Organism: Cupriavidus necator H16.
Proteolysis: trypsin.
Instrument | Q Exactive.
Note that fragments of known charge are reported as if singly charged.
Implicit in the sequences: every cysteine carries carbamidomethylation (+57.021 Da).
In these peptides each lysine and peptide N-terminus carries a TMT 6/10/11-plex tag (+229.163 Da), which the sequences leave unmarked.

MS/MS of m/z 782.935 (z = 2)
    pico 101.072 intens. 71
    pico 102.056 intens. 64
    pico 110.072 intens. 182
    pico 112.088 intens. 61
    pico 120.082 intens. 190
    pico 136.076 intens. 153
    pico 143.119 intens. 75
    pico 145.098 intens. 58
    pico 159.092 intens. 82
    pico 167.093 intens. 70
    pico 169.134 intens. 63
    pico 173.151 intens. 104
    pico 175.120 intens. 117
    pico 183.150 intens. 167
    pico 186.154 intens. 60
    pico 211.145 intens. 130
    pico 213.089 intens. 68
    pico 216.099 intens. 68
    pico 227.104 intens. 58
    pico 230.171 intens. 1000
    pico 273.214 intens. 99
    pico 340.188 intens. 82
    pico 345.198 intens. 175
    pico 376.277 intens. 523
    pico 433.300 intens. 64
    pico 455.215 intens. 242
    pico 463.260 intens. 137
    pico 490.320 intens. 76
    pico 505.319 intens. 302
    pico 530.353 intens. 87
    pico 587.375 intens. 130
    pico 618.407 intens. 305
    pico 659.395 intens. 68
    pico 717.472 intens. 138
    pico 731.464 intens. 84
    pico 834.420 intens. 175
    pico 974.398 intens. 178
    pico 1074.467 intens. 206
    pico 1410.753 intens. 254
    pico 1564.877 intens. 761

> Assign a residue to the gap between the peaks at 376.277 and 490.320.
Here the gap is 114.043, a match for asparagine (N) with its residue mass of 114.043.

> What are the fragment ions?
y1 +K: 376.28
y2 +N: 490.32
y4 +LQ: 731.46
b1 +D: 345.20
b5: 834.42
precursor: 1564.88
immonium Q: 101.07
immonium F: 120.08
cleaved tag: 230.17

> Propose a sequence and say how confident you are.
1) DLFNDLQNK [high]

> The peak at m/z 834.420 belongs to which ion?
The ion b5 accounts for m/z 834.420: the first 5 residues (DLFND), charge 1+.